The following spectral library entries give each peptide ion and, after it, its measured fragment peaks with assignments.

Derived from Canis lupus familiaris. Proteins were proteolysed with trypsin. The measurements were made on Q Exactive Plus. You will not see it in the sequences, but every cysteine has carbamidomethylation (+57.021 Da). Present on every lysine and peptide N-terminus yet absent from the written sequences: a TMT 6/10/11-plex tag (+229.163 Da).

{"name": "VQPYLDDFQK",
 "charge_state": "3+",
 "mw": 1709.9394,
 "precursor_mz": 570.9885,
 "mzs": [101.071,103.055,110.072,120.081,133.043,136.076,156.077,159.092,165.102,175.156,176.160,188.160,204.080,215.155,229.117,229.150,230.170,232.076,233.128,235.108,243.665,244.157,248.180,261.123,277.679,287.192,289.207,301.243,313.243,317.202,329.238,330.237,337.626,344.146,345.211,346.265,352.255,359.211,376.276,384.243,394.666,402.219,429.302,456.293,457.297,473.329,475.272,485.327,487.308,503.267,504.334,513.324,542.349,554.352,605.382,622.338,650.330,651.411,689.419,717.413,766.430,881.457,945.521,1060.553],
 "intensities": [6,8,26,95,4,21,4,3,4,4,5,4,5,5,3,8,66,3,19,8,4,4,10,5,4,3,6,12,3,23,28,4,7,4,5,8,3,4,58,4,3,8,6,4,100,5,4,7,16,10,29,9,3,4,5,5,6,10,12,19,5,8,3,10],
 "label": ["immonium Q","","","immonium F","","immonium Y","","","","","","","","","int LD","","intact tag","","int PY-CO","","","y2-NH3++","","int PY","","","","a1","","","b1","","","int LDD","","","","","y1","","","","a2","","b2","","","","y2-NH3","","y2","","","b3","","","","","a4","b4","y4","y5","b6","b7"]}
Match confidence: 99%